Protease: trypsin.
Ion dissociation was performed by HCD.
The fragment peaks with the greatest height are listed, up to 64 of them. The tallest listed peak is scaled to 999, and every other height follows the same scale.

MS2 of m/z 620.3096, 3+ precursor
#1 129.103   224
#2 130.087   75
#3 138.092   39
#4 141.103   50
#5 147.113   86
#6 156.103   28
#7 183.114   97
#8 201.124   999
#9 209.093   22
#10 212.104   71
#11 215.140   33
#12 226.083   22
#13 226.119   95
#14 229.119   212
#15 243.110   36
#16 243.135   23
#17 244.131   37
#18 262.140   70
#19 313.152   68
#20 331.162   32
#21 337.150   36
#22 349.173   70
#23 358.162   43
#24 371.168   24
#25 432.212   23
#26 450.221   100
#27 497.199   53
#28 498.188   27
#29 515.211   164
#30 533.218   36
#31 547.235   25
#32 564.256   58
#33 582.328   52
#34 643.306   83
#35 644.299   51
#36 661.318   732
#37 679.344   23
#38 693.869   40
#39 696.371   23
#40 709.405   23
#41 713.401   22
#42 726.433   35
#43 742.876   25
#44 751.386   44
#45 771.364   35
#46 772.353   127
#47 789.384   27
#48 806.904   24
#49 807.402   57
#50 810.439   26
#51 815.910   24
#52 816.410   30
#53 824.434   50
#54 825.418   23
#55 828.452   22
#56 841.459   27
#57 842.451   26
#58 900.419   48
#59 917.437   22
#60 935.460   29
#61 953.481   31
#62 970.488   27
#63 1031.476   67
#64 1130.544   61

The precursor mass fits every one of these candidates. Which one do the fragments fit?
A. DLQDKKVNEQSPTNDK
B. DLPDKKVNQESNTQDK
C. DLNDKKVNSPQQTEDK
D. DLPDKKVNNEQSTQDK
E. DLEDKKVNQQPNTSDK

E, peptide DLEDKKVNQQPNTSDK. b and y ion matches: 7 for A, 4 for B, 4 for C, 4 for D and 16 for E.

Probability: 99%
Ions assigned: 129.103 y1-H2O | 130.087 y1-NH3 | 147.113 y1 | 201.124 a2 | 212.104 internal PN | 215.140 internal LE-CO | 226.119 internal QP | 229.119 b2 | 243.110 internal NQ | 243.135 internal LE | 244.131 y2-H2O | 262.140 y2 | 313.152 internal PNT | 331.162 y6++ | 349.173 y3 | 358.162 b3 | 371.168 internal NQQ | 432.212 y4-H2O | 450.221 y4 | 515.211 internal PNTSD | 547.235 y5-NH3 | 643.306 y6-H2O | 661.318 y6 | 693.869 y12++ | 742.876 y13-NH3++ | 751.386 y13++ | 771.364 y7-H2O | 772.353 y7-NH3 | 789.384 y7 | 806.904 y14-H2O++ | 807.402 y14-NH3++ | 810.439 b7-H2O | 815.910 y14++ | 816.410 y14++ isotope | 828.452 b7 | 917.437 y8 | 1031.476 y9 | 1130.544 y10